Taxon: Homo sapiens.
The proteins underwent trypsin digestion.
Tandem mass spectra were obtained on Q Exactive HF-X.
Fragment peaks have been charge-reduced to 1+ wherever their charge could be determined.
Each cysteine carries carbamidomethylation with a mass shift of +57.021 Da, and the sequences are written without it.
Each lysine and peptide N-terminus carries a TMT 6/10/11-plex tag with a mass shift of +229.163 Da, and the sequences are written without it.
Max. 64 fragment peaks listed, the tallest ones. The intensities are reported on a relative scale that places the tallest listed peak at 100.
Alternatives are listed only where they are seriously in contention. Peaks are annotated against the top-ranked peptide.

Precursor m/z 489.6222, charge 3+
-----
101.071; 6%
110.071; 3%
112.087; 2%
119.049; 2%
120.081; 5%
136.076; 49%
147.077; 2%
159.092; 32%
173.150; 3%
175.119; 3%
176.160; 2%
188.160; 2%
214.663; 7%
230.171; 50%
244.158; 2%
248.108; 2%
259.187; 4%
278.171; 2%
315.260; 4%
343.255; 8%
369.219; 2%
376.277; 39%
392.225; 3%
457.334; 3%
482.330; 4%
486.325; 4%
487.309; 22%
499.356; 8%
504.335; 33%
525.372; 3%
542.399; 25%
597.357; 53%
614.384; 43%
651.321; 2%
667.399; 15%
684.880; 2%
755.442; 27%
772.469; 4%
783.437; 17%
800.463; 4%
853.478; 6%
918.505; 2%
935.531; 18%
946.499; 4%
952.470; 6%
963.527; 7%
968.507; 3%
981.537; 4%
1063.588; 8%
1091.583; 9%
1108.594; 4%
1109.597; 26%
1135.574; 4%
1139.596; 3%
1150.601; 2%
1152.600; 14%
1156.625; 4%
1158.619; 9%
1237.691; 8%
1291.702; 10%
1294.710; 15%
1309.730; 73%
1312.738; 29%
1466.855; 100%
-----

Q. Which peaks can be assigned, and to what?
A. 376.28 y1 +K; 504.34 y2 +Q; 667.40 y3 +Y; 853.48 y4 +W; 968.51 y5 +D; 343.26 b1 +I; 499.36 b2 +R; 614.38 b3 +D; 800.46 b4 +W; 963.53 b5 +Y; 1091.58 b6 +Q; 486.33 y2-H2O; 487.31 y2-NH3; 244.16 y2-NH3^2; 482.33 b2-NH3; 597.36 b3-NH3; 783.44 b4-NH3; 392.23 b4-NH3^2; 946.50 b5-NH3; 315.26 a1; 772.47 a4; 935.53 a5; 1063.59 a6; 1466.86 p; 101.07 imm(Q); 112.09 imm(R-NH3); 136.08 imm(Y); 159.09 imm(W); 230.17 tag ion

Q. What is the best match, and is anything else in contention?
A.
1. IRDWYQK (0.99)

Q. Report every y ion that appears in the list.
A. y1, y2, y3, y4 and y5.

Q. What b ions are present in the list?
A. b1, b2, b3, b4, b5 and b6.

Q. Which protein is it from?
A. Keratin, type I cytoskeletal 19 (KRT19, P08727), residues 112 to 118.